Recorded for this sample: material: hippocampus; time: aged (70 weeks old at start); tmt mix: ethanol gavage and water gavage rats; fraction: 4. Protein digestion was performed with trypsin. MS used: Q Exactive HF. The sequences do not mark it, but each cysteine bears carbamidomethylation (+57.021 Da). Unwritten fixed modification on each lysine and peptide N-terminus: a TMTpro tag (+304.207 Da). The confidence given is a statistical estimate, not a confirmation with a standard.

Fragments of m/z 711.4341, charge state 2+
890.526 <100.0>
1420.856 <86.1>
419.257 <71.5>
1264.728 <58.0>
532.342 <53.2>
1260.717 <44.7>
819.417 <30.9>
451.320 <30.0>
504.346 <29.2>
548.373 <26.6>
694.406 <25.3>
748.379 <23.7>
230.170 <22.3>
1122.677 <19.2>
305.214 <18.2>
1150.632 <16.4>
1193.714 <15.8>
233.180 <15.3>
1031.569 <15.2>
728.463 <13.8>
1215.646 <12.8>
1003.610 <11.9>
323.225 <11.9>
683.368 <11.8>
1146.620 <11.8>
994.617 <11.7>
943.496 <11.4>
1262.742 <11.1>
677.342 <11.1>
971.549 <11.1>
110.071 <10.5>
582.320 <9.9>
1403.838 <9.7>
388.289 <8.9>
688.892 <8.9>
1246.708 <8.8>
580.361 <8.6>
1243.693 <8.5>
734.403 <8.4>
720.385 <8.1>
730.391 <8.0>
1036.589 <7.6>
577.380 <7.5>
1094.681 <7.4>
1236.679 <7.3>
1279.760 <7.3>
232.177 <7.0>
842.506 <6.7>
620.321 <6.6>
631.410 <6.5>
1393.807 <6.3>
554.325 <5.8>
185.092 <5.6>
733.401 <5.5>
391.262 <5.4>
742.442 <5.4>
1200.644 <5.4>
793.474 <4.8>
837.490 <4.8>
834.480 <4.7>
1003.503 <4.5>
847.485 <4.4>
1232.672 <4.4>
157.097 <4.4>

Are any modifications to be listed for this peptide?
Negative.

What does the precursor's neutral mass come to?
It is 1420.854 Da, since (m/z − 1.00728) × 2 gives that value.

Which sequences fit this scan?
1) NIPVNEK: very high, 99%

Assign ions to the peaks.
| m/z | ion |
|---|---|
| 305.214 | tag ion |
| 391.262 | a1 |
| 419.257 | b1 |
| 451.320 | y1 |
| 504.346 | a2 |
| 532.342 | b2 |
| 580.361 | y2 |
| 694.406 | y3 |
| 728.463 | b4 |
| 793.474 | y4 |
| 842.506 | b5 |
| 890.526 | y5 |
| 971.549 | b6 |
| 1003.610 | y6 |

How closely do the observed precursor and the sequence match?
+0.1 ppm, based on a calculated m/z of 711.4340.

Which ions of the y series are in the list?
y1, y2, y3, y4, y5 and y6.

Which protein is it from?
Histone deacetylase complex subunit SAP30L (Sap30l, D3ZJK3), residues 148 to 154.

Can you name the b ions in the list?
b1, b2, b4, b5 and b6.